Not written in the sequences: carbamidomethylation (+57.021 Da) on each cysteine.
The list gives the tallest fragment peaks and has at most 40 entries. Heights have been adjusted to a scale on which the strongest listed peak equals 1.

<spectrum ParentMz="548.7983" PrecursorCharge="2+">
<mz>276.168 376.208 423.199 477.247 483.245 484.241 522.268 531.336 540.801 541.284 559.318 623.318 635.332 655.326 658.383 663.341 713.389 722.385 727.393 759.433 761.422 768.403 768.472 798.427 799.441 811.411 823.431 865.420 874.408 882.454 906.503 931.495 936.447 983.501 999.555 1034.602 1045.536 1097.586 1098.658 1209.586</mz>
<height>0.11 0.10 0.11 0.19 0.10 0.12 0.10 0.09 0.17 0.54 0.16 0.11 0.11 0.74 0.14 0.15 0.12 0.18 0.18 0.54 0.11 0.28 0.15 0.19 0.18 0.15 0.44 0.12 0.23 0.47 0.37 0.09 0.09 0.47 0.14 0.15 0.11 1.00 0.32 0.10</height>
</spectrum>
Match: ITNLNGHTAR - 0.99
PTMs: none
Formula: C45H77N17O15
Theoretical neutral mass: 1095.5785 Da
Share of listed intensity explained: 30%
Measured neutral mass: 1095.582 Da
Peptide ends: one end was not made by the enzyme
Residues the ladder does not order: G6-R10
Fragment matches: y(9)-H2O++ (483.25), y(5) (541.28), y(6) (655.33), y(7) (768.40), y(8)-NH3 (865.42), y(8) (882.45), y(9) (983.50)

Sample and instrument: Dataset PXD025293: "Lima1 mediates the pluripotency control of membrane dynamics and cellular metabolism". The sample was taken from Mus musculus. Conditions of this sample: treatment: proximity-dependent biotinylation of Lima1 interactors; extract: anti-biotin antibody enrichment of biotinylated peptides. Peptides were produced with trypsin as the protease. The experiment used timsTOF Pro as its mass spectrometer. Fragment peaks have been charge-reduced to 1+ wherever their charge could be determined.